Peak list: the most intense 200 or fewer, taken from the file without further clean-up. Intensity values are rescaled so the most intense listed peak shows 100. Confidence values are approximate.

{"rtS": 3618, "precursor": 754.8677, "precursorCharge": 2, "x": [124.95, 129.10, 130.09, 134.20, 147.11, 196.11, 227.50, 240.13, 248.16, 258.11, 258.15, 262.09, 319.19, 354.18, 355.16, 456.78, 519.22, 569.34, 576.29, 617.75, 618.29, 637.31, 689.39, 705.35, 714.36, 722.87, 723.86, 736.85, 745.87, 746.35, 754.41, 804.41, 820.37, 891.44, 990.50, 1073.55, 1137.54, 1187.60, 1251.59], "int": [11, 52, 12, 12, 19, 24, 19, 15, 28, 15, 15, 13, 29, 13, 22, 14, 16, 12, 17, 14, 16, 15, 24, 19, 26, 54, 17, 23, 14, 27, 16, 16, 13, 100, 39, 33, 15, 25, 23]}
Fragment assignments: y(1)-H2O at 129.10, y(1)-NH3 at 130.09, y(1) at 147.11, b(2)-H2O at 240.13, y(2) at 248.16, b(2) at 258.15, int(NM[Oxidation]) at 262.09, y(3) at 319.19, b(3)-H2O at 354.18, b(3)-NH3 at 355.16, b(4) at 519.22, y(5) at 576.29, b(5) at 618.29, y(6) at 689.39, prec-CH4SO 2+ at 722.87, prec-H2O 2+ at 745.87, prec-NH3 2+ at 746.35, y(7) at 804.41, y(8) at 891.44, y(9) at 990.50, y(10)-CH4SO at 1073.55, y(10) at 1137.54, y(11)-CH4SO at 1187.60, y(11) at 1251.59
Proposed sequence: [Formyl]-TKNM[Oxidation]VSDIQEATK 75%; else TK[Formyl]NM[Oxidation]VSDIQEATK 10%
Same sequence; the site is what is uncertain.
Source protein: Alcohol dehydrogenase 3, mitochondrial (ADH3, P07246)
Protein positions: 252-264
Taxon: Saccharomyces cerevisiae
Measured neutral mass: 1507.721 Da

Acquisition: The sample analysed here came from Saccharomyces cerevisiae. Mitochondria solubilised in digitonin for blue-native PAGE slices, or in Laemmli buffer for SDS-PAGE sections; in-gel tryptic digestion; nano-LC C18 reversed phase; Orbitrap Exploris 480, positive mode, data-dependent HCD MS/MS, label-free. Sample details: material: mitochondria. Protease used: trypsin. The instrument was Orbitrap Exploris 480.